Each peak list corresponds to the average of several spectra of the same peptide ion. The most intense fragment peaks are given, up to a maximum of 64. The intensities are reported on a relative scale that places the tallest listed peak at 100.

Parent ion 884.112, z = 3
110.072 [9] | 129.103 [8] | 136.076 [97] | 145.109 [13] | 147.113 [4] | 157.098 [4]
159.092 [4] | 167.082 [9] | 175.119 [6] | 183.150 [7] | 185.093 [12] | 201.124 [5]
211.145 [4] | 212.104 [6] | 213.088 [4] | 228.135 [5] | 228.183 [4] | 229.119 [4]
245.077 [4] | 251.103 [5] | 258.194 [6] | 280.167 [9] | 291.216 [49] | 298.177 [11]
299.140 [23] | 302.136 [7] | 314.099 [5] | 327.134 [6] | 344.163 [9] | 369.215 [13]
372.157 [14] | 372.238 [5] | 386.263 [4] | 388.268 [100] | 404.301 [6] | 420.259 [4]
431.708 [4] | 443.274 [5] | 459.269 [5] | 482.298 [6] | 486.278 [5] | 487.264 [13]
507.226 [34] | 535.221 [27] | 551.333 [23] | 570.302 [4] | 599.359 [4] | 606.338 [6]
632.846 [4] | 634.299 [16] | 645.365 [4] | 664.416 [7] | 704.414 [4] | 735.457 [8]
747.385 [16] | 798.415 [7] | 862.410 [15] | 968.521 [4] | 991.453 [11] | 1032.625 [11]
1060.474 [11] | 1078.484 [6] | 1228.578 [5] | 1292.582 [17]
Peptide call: [iTRAQ4plex]-LNDM[Oxidation]IDESVDYYPSLALYPK[iTRAQ4plex], 99%
Formula: C115[13C]6H184N24[15N]2O38S | Share of listed intensity explained: 73% | Cleavages seen: 15 of 19 | Stretches of unproven order: V9-D10, P13-L15
Identified fragments: 291.22 y1, 388.27 y2, 551.33 y3, 664.42 y4, 735.46 y5, 1032.63 y8, 258.19 b1, 372.24 b2, 487.26 b3, 634.30 b4, 747.39 b5, 862.41 b6, 991.45 b7, 1078.48 b8, 1292.58 b10, 570.30 b4-CH4SO, 798.42 b6-CH4SO, 1060.47 b8-H2O, 1228.58 b10-CH4SO, 459.27 a3, 157.10 internal PS-CO, 167.08 internal PS-H2O, 185.09 internal PS, 201.12 internal SL, 229.12 internal ID, 245.08 internal DE, 280.17 internal PSL-H2O, 298.18 internal PSL, 299.14 internal YY-CO, 302.14 internal SVD, 327.13 internal YY, 369.22 internal PSLA, 482.30 internal PSLAL, 645.37 internal PSLALY, 136.08 imm Y, 145.11 intact tag

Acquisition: Source species: Plasmodium falciparum. Which fragmentation method? HCD.